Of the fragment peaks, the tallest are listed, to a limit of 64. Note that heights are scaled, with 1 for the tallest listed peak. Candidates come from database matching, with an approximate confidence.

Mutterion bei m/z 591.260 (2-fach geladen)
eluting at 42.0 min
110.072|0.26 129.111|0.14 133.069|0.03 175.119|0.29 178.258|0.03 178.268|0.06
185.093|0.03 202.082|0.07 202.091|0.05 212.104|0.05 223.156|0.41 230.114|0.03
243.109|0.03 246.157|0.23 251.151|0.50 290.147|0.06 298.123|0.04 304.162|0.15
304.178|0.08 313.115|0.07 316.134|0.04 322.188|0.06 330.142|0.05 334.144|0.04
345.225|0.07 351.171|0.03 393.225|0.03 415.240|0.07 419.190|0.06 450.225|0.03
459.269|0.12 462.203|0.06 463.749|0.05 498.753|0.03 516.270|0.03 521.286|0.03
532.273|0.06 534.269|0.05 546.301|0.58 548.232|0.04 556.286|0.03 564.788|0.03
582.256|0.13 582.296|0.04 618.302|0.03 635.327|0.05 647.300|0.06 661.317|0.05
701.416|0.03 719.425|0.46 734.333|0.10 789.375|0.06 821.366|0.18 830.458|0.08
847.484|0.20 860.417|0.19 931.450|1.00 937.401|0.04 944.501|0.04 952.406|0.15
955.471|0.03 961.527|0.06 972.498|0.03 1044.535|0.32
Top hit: QTMSSDIDER 99%
Elemental formula: C45H76N14O21S
Monoisotopic mass: 1180.5030 Da
Cleavages seen: 8 of 9
Source protein: Beta-D-glucoside glucohydrolase (bglSf, Q2JYH3)
Organism: Rhizobium etli
Order not shown by the fragments: Q1-T2
Peak annotations: y1 (175.119) | y2 (304.162) | y3 (419.190) | y4 (532.273) | y5 (647.300) | y6 (734.333) | y7 (821.366) | y8 (952.406) | b2 (230.114) | b2-H2O (212.104) | precursor-H2O 2+ (582.256)
Further peaks fit a co-eluting peptide: HLAAQIEEDR, 2+, precursor 591.30. Ions: b2 (251.151) | y2 (290.147) | b3 (322.188) | b4 (393.225) | b5 (521.286) | y4 (548.232) | y5 (661.317) | y6 (789.375) | y7 (860.417) | y8 (931.450) | y9 (1044.535)

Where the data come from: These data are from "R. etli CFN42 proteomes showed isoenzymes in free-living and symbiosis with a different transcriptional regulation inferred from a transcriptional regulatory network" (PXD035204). Derived from Rhizobium etli CFN 42. Sample details: strain: CFN42; material: free-living cells; setting: free-living culture; time: 6 h growth; medium: minimal medium with ammonium chloride and succinate. Enzyme: trypsin. Setup: LTQ, HCD.